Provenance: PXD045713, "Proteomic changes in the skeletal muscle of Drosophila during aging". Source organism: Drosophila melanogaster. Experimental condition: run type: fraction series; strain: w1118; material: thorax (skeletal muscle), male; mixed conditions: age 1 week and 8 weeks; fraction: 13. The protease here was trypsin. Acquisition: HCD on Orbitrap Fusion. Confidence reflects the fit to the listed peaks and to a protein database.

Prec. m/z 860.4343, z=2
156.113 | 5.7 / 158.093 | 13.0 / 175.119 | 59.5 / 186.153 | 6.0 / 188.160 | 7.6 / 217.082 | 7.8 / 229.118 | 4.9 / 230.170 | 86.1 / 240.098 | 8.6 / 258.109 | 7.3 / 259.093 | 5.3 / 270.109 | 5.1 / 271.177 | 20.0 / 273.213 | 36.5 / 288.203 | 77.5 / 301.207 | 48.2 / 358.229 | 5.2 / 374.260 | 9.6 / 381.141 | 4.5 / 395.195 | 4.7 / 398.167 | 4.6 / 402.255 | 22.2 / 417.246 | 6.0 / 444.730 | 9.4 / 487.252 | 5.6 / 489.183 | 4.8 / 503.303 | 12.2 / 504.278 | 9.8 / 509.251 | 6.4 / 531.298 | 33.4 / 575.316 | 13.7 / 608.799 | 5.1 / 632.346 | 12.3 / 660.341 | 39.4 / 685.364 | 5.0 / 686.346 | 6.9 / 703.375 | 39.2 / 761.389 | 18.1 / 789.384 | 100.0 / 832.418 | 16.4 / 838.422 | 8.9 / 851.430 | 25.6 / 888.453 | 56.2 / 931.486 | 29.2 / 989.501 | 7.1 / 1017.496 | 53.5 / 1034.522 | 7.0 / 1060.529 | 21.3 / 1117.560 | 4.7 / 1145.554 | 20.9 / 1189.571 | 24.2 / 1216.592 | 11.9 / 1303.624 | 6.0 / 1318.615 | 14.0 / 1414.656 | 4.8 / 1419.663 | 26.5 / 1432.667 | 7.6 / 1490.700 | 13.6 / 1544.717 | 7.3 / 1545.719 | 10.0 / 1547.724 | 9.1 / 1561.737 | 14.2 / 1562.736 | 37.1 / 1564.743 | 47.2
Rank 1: (+229.16)-ATEEEVEQASELR (0.99)
Formula: C68[13C]4H119N18[15N]O29 | Calculated mass: 1718.8526 Da | Error: +0.9 ppm | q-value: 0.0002 | Taxon: Drosophila melanogaster | Residues the ladder does not order: none
What each peak is: 158.093 (y1-NH3), 175.119 (y1), 217.082 (internal-SE), 229.118 (internal-EV), 230.170 (intact tag), 240.098 (internal-EQ-H2O), 258.109 (internal-EQ), 259.093 (internal-EE), 271.177 (y2-NH3), 273.213 (a1), 288.203 (y2), 301.207 (b1), 374.260 (a2), 402.255 (b2), 417.246 (y3), 487.252 (y4-NH3), 489.183 (internal-TEEE), 503.303 (a3), 504.278 (y4), 531.298 (b3), 575.316 (y5), 632.346 (a4), 660.341 (b4), 685.364 (y6-H2O), 686.346 (y6-NH3), 703.375 (y6), 761.389 (a5), 789.384 (b5), 832.418 (y7), 851.430 (precursor-H2O++), 888.453 (b6), 931.486 (y8), 989.501 (a7), 1017.496 (b7), 1060.529 (y9), 1117.560 (a8), 1145.554 (b8), 1189.571 (y10), 1216.592 (b9), 1303.624 (b10), 1318.615 (y11), 1414.656 (b11-H2O), 1419.663 (y12), 1432.667 (b11)